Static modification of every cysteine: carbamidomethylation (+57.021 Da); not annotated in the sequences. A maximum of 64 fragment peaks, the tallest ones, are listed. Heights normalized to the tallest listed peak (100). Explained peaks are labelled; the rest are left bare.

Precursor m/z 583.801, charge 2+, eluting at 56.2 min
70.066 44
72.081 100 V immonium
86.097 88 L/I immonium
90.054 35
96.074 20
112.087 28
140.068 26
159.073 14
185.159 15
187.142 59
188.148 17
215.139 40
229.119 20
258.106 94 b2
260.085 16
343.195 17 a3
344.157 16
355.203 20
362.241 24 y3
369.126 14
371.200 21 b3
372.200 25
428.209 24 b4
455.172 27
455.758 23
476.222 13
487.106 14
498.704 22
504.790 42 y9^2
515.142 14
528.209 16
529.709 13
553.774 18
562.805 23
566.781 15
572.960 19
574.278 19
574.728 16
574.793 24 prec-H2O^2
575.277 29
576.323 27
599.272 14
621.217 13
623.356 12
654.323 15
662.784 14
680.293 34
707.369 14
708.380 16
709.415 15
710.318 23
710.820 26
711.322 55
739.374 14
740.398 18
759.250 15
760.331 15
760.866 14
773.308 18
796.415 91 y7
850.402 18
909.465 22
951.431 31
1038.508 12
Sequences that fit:
  [Carbamyl]-DVLGYVDSKK (prob. 0.75)
Measured neutral mass: 1165.587 Da

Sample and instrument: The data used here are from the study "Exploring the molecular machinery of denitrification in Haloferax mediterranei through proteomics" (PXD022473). This one is from Haloferax mediterranei ATCC 33500. Recorded for this sample: strain: R-4 (ATCC 33500); material: membrane fraction (detergent micelles); genotype: wild type; treatment: anaerobic with 50 mM nitrate (denitrifying); time: 6 days anaerobic incubation; medium: 20% salt water with 0.5% yeast extract; extract: Triton X-100 solubilised membrane proteins; method: reversed-phase peptide LC, positive ESI QTOF, Auto MS/MS. The protease used was trypsin. Peptides were fragmented with CID.